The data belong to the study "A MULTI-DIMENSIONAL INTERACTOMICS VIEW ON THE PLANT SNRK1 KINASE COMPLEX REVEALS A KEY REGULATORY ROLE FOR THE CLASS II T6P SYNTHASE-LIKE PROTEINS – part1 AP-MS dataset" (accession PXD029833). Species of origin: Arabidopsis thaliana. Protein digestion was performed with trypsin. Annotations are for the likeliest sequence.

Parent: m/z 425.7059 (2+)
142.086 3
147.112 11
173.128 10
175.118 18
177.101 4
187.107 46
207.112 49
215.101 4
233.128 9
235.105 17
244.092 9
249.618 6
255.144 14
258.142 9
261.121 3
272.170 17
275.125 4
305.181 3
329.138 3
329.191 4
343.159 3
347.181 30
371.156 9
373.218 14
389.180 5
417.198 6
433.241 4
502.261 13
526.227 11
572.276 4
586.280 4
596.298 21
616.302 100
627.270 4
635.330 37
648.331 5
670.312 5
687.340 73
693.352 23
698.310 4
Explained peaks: y1+ at 175.118, a2+ at 207.112, b2+ at 235.105, int NE at 244.092, y2-NH3+ at 255.144, y2+ at 272.170, y3+ at 373.218, y4+ at 502.261, y5+ at 616.302, y6-NH3+ at 670.312, y6+ at 687.340
What it could be:
1) YANETPR, almost certain, 99%
Modified residues: none
Calculated mass: 849.3981 Da
Stretches of unproven order: none